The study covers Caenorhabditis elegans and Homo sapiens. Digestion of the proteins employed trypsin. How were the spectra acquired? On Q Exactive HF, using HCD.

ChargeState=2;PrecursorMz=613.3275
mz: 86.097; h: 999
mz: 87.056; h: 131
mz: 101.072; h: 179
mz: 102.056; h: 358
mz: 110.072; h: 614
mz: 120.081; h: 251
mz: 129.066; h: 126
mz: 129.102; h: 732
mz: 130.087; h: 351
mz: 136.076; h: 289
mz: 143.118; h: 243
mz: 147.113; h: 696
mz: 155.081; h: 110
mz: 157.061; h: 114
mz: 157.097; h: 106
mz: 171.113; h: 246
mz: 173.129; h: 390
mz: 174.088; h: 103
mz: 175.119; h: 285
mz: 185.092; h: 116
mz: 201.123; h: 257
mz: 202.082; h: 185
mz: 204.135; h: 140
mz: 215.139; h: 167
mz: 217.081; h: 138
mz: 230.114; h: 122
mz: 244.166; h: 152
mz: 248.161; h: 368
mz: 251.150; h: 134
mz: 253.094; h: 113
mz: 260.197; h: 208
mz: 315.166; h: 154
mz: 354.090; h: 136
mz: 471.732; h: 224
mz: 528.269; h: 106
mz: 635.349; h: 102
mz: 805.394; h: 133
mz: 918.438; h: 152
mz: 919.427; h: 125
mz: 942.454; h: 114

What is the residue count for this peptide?
Number of residues: 11.

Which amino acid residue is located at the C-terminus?
Lysine [K].

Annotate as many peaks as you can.
147.113: y1, 248.161: y2, 805.394: y7, 942.454: y8, 471.732: y8^2, 528.269: y9^2, 171.113: b2, 635.349: b6, 129.102: y1-H2O, 130.087: y1-NH3, 143.118: a2, 217.081: internal-DT, 251.150: internal-LH, 253.094: internal-HD, 86.097: imm L/I, 102.056: imm E, 110.072: imm H

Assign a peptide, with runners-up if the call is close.
AVLHDVVEDTK
ID confidence: 99%
Close rivals: none in contention